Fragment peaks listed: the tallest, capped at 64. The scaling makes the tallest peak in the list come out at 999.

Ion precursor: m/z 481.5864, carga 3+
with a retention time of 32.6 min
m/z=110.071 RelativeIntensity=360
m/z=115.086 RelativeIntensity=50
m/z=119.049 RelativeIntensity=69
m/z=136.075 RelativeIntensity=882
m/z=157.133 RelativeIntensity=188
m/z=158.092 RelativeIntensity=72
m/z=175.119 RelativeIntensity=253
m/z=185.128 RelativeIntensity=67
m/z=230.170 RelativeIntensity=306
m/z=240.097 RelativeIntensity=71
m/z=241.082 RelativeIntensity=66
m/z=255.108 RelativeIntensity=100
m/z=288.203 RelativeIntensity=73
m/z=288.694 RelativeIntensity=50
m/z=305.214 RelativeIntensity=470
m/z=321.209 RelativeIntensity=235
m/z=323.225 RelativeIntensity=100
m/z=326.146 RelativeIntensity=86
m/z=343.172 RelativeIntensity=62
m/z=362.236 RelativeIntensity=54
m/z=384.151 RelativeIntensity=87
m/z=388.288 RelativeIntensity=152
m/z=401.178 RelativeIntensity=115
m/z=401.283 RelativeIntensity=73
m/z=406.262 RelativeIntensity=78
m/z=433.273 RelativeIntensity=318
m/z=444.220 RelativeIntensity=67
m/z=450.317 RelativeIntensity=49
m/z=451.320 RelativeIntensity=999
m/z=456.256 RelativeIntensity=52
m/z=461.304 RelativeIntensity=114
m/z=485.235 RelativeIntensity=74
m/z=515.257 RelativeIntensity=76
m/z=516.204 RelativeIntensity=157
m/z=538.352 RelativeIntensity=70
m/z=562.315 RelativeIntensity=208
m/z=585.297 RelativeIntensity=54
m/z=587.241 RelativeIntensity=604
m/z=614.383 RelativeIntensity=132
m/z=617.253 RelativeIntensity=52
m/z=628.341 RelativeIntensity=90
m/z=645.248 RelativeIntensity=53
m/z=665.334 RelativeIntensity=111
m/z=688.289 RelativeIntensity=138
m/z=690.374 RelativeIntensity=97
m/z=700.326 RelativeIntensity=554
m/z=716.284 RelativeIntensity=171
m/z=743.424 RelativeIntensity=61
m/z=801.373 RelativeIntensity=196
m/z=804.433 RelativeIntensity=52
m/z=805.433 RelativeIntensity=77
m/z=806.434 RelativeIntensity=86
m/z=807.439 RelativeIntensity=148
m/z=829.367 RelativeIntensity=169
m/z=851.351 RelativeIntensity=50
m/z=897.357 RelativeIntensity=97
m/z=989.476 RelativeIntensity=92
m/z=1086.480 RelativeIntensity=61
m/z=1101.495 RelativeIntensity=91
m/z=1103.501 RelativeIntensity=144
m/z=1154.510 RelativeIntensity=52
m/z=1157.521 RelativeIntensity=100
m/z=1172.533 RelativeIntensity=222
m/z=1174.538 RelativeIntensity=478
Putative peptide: IADREDEYK(+304.21) - very high
PTMs: a TMTpro tag on K9
Elemental formula: C56[13C]7H100N14[15N]2O22
Calculated mass: 1441.7374 Da
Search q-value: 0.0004
Protein match: Splicing factor 3B subunit 1 (Sf3b1, Q99NB9)
Observed mass: 1441.737 Da
Residues whose order the peaks leave open: D3-R4
Matched peaks: 451.32 is y1; 136.08 is immonium Y; 700.33 is b6; 305.21 is intact tag; 801.37 is a7; 157.13 is a2; 829.37 is b7; 516.20 is internal-DRED; 614.38 is y2; 401.18 is internal-DRE; 665.33 is y8(2+); 185.13 is b2; 343.17 is internal-ADR; 743.42 is y3; 585.30 is b5; 456.26 is b4

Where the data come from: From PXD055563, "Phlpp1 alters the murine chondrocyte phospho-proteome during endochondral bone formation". Sample origin: Mus musculus. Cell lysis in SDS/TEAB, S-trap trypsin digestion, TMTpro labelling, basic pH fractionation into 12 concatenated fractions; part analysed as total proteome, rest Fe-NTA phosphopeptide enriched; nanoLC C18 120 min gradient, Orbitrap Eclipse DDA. Conditions of this sample: material: chondrocytes; extract: total protein (unenriched); fraction: 06. The peptides result from digestion with trypsin.